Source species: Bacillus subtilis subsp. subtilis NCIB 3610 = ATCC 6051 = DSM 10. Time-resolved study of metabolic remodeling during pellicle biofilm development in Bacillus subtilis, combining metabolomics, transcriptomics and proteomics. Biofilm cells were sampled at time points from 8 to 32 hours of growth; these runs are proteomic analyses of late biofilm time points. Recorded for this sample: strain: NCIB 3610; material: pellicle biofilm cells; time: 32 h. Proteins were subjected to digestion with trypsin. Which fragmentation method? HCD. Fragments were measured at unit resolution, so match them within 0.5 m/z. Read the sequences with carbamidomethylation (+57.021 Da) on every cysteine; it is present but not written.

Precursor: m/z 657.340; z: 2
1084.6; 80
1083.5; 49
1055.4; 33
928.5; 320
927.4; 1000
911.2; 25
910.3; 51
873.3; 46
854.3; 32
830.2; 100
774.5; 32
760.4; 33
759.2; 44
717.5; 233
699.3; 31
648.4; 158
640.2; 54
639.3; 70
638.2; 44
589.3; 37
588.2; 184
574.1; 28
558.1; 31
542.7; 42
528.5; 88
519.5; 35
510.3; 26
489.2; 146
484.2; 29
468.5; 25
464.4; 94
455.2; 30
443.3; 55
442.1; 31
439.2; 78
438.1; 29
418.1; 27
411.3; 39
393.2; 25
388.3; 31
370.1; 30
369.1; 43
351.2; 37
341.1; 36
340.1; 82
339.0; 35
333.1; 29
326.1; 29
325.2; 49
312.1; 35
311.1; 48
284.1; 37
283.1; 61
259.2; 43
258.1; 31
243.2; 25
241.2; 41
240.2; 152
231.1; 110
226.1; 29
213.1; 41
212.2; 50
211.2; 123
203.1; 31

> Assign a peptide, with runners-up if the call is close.
EEKPLEVAQDR - near certain

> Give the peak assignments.
927.4 y8, 928.5 y8 13C, 717.5 y6, 588.2 y5, 648.4 parent-H2O++, 489.2 y4, 231.1 a2, 830.2 y7, 464.4 y8++, 528.5 y9++, 910.3 y8-NH3, 259.2 b2, 369.1 b3-H2O, 589.3 y5 13C, 1055.4 y9, 699.3 y6-H2O, 484.2 b4, 418.1 y3, 911.2 y8-NH3 13C

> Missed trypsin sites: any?
Count: 0.

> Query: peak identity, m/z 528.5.
It is y9++ at m/z 528.5: the last 9 residues (KPLEVAQDR), charge 2+.

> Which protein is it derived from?
Uncharacterized protein YuaE (yuaE, O32078), residues 65 to 75.